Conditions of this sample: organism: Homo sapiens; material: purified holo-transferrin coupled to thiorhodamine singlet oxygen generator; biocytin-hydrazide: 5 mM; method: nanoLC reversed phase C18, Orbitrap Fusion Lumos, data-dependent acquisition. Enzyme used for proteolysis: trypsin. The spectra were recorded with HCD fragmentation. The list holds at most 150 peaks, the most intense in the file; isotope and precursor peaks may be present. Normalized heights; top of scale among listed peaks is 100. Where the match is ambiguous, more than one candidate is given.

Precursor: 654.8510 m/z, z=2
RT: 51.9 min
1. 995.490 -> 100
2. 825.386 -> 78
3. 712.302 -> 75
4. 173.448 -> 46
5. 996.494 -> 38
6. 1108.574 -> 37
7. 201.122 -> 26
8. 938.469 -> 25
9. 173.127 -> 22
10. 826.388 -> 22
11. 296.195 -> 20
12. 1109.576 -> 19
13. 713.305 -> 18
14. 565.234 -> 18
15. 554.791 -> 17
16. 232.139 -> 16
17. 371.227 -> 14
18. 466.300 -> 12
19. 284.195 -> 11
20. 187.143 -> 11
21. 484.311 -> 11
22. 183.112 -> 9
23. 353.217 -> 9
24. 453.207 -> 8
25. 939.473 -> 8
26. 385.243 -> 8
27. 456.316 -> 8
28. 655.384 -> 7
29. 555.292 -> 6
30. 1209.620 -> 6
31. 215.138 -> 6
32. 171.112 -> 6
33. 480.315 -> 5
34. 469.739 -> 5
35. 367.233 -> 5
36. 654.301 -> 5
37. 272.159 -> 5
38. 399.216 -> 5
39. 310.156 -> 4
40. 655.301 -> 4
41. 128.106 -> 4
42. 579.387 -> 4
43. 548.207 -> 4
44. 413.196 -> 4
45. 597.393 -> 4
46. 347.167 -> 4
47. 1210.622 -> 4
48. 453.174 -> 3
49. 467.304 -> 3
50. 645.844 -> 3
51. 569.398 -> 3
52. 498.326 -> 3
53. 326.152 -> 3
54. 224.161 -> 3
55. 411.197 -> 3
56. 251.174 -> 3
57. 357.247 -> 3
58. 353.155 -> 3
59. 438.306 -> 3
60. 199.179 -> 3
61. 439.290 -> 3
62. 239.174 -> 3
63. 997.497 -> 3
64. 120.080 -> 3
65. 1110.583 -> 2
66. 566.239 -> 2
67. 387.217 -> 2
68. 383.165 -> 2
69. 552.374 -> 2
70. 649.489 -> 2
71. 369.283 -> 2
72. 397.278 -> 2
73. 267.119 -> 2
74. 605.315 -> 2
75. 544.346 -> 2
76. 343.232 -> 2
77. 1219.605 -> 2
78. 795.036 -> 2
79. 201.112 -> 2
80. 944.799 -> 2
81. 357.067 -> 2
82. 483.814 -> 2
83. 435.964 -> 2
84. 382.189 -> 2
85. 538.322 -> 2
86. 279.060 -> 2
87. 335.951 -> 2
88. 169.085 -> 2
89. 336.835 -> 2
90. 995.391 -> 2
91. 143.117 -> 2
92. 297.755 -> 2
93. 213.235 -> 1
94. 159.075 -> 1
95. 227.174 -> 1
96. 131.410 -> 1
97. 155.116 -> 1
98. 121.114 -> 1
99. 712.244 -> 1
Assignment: VTIGLLFW[Dioxidation]DGR
P(correct): 90%
Close rivals: n/a
PTMs: dioxidation on W8; Formula: C61H93N15O17; Calculated monoisotopic mass: 1307.6874 Da; Mass error: +0.0 ppm; Share of listed intensity explained: 80%; Cleavages seen: 9 of 10; From protein: Inter-alpha-trypsin inhibitor heavy chain H4 (ITIH4, Q14624); Taxon: Homo sapiens; Precursor neutral mass: 1307.687 Da
What each peak is: y8 (995.490), y6 (825.386), y5 (712.302), y8 isotope (996.494), y9 (1108.574), b2 (201.122), y7 (938.469), a2 (173.127), y6 isotope (826.388), b3-H2O (296.195), y9 isotope (1109.576), y5 isotope (713.305), y4 (565.234), y9 2+ (554.791), y2 (232.139), b4 (371.227), b5-H2O (466.300), IGL internal (284.195), TI-CO internal (187.143), b5 (484.311), b2-H2O (183.112), b4-H2O (353.217), y7 isotope (939.473), TIGL internal (385.243), a5 (456.316), y9 2+ isotope (555.292), y10 (1209.620), TI internal (215.138), IG internal (171.112), y7 2+ (469.739), TIG internal (272.159), b6-H2O (579.387), y4-NH3 (548.207), y6 2+ (413.196), b6 (597.393), y3 (347.167), y10 isotope (1210.622), b5-H2O isotope (467.304), precursor-H2O 2+ (645.844), a6 (569.398), LL-CO internal (199.179), y8 2nd isotope (997.497), imm(F) (120.080), y9 2nd isotope (1110.583), y4 isotope (566.239), IGLL internal (397.278), y10 2+ (605.315), a4 (343.232), IG-CO internal (143.117), LL internal (227.174)